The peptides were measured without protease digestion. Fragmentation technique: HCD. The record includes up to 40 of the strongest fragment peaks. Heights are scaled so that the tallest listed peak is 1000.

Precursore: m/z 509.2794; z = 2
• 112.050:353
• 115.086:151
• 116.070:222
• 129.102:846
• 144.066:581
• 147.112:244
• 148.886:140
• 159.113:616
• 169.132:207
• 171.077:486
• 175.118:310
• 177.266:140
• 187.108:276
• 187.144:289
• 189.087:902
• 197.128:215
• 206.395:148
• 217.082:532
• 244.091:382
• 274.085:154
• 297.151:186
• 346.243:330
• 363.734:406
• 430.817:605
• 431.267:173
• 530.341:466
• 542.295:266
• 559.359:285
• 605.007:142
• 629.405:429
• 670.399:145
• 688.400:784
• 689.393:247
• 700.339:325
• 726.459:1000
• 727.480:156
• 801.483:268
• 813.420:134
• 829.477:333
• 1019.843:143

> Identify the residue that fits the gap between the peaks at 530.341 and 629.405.
The spacing of 99.064 matches valine (V), whose residue mass is 99.068.

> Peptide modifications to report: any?
No modification to report.

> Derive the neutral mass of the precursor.
1016.544 Da, i.e. (m/z − 1.00728) × 2.

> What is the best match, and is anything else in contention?
TSCPVVQKR 0.99

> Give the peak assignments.
175.118 y1 | 431.267 y3 | 530.341 y4 | 629.405 y5 | 726.459 y6 | 363.734 y6^2+ | 829.477 y7 | 189.087 b2 | 171.077 b2-18 | 274.085 b3-18

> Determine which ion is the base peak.
m/z 726.459 is due to y6, that is, the last 6 residues (PVVQKR), charge 1+.

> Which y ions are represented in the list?
y1, y3, y4, y5, y6 and y7.